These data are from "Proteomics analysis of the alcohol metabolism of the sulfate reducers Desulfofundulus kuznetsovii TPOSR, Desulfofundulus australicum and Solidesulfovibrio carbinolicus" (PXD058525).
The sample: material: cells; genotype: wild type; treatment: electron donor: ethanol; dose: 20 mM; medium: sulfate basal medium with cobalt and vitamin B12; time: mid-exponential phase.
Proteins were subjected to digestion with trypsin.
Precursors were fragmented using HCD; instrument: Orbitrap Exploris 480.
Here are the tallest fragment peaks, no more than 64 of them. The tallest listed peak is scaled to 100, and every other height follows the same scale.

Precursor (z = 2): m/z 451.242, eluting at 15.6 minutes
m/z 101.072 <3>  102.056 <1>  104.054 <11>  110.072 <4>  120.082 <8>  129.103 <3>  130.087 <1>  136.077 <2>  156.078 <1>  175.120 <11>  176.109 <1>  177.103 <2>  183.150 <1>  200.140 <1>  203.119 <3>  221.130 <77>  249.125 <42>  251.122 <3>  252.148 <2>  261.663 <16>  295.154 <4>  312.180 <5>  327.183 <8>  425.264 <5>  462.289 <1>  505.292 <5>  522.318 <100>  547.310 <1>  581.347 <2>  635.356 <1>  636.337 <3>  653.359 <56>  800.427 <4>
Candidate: TFMPIHR (confidence 99%)
Theoretical neutral mass: 900.4640 Da
Matched intensity: 92%
Cleavages seen: 6 of 6
Order taken from the database: none
Fragment ions: 104.054 is imm M | 110.072 is imm H | 120.082 is imm F | 175.120 is y1 | 221.130 is a2 | 249.125 is b2 | 261.663 is y4^2+ | 295.154 is y2-NH3 | 312.180 is y2 | 327.183 is y5^2+ | 425.264 is y3 | 505.292 is y4-NH3 | 522.318 is y4 | 636.337 is y5-NH3 | 653.359 is y5 | 800.427 is y6